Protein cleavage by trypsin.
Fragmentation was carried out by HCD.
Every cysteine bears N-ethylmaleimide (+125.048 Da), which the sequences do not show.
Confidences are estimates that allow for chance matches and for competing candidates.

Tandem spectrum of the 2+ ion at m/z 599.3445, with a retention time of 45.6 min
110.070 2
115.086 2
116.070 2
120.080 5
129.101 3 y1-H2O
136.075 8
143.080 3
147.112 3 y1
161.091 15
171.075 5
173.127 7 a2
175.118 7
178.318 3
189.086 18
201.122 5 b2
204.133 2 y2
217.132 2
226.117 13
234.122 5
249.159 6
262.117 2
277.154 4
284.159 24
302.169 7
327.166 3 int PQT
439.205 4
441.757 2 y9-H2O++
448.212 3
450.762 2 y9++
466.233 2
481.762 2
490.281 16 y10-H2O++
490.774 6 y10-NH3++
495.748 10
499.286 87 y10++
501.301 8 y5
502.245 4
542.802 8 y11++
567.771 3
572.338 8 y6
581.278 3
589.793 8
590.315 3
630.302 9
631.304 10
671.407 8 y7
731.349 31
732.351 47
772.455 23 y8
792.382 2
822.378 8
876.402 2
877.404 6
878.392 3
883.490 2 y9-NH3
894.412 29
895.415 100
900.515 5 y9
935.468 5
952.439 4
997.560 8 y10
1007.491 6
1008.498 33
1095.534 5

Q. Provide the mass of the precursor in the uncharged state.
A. In daltons, 1196.674, from (m/z − 1.00728) × 2.

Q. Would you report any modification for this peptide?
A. No reportable modification.

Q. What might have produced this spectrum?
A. ISPQTVAPSLGK [99%]

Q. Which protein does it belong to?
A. Transcription initiation factor TFIID subunit 4 (Rt10032_c05g2567, A0A511KDU1, Rhodotorula toruloides), residues 1142 to 1153; the same sequence is also encoded elsewhere (other genes: 3).